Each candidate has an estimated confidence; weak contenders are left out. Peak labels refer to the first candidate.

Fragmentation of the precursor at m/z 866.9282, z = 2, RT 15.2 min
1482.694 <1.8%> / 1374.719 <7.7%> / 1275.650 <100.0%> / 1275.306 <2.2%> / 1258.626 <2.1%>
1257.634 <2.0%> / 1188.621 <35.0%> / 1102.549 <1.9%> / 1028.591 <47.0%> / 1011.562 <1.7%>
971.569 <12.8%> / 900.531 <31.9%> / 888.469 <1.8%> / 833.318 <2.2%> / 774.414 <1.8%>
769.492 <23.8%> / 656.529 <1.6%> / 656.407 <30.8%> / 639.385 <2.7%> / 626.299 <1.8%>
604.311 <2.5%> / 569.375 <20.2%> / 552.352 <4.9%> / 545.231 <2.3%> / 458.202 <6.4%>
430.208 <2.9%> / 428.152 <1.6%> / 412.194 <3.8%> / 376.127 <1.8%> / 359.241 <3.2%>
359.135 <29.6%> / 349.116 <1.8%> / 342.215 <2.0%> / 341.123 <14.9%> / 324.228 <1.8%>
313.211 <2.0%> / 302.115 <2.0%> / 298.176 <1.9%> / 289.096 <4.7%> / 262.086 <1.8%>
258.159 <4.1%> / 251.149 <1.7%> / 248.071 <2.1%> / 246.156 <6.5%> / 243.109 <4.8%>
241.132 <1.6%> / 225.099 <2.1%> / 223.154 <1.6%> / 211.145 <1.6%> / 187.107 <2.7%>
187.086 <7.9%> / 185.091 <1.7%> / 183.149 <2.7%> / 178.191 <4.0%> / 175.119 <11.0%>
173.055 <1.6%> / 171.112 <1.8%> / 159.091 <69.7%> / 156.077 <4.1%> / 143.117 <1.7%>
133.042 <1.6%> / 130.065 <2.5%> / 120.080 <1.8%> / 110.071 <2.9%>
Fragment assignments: 133.042 immonium C(cam); 159.091 immonium W; 173.055 b2+; 175.119 y1+; 183.149 int PL-CO; 185.091 int SP; 187.107 int VS; 211.145 int PL; 246.156 y2+; 248.071 int SC[+57.0215]; 289.096 int C[+57.0215]GA; 298.176 int LSP; 302.115 int DW; 324.228 int PLL; 341.123 b3-H2O+; 342.215 y3-NH3+; 359.135 b3+; 359.241 y3+; 376.127 int SC[+57.0215]GA; 430.208 a4+; 458.202 b4+; 545.231 b5+; 552.352 y5-NH3+; 569.375 y5+; 639.385 y6-NH3+; 656.407 y6+; 769.492 y7+; 833.318 b8+; 900.531 y8+; 971.569 y9+; 1011.562 y10-NH3+; 1028.591 y10+; 1188.621 y11+; 1257.634 y12-H2O+; 1258.626 y12-NH3+; 1275.650 y12+; 1374.719 y13+
Candidate peptides: {"GDWVSC[+57.0215]GAMLSPLLAR": "99%"}
Molecular formula: C75H121N21O22S2
Calculated mass: 1731.8436 Da
Mass error: -1.0 ppm
Cleavages seen: 13 of 15
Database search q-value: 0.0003
Observed mass: 1731.842 Da
Order not shown by the fragments: G1-D2, P12-L13

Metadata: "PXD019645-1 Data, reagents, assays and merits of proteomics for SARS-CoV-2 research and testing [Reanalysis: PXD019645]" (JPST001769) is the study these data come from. The peptides result from digestion with trypsin. Instrument used: Orbitrap Fusion Lumos.